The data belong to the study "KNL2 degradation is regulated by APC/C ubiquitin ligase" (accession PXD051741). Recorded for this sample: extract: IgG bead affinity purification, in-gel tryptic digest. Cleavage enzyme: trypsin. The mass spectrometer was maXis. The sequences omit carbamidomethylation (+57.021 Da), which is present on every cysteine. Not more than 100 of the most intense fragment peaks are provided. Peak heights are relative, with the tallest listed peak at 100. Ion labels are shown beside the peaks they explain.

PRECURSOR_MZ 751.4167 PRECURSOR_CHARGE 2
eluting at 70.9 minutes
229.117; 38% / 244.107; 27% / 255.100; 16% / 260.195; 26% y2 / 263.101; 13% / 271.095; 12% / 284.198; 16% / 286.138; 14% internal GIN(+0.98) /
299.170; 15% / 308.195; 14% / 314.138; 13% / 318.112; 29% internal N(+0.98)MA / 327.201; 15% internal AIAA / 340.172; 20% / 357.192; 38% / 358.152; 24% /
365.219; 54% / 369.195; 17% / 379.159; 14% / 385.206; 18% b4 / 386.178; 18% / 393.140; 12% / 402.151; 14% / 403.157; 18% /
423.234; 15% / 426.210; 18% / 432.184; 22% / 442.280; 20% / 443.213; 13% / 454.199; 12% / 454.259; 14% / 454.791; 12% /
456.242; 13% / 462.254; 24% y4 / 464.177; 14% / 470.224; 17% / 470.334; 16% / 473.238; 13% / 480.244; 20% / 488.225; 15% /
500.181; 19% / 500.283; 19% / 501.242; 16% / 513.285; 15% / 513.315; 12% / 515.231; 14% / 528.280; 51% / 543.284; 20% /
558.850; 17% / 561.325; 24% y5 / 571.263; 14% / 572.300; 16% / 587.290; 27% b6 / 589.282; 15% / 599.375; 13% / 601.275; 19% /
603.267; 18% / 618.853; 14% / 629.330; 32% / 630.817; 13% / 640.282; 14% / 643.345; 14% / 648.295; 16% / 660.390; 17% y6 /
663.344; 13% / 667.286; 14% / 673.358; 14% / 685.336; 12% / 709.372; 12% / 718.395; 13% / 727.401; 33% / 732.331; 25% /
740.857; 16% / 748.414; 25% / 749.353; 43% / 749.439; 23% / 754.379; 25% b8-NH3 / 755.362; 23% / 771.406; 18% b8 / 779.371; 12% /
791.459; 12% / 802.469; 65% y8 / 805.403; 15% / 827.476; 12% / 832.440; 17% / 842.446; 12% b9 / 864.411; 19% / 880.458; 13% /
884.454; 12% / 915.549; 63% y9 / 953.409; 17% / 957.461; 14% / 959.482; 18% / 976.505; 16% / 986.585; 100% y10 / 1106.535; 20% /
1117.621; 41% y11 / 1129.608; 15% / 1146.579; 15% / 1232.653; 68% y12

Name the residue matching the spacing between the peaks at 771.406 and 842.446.
The gap equals 71.040 and corresponds to alanine (A), which has a residue mass of 71.037.

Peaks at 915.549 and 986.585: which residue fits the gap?
The distance between the peaks is 71.036, which fits the residue mass of alanine (A), 71.037.

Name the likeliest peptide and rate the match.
{"VGIN(+0.98)MAIAAVVSDLK": 0.99}

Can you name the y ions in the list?
y2, y4, y5, y6, y8, y9, y10, y11 and y12.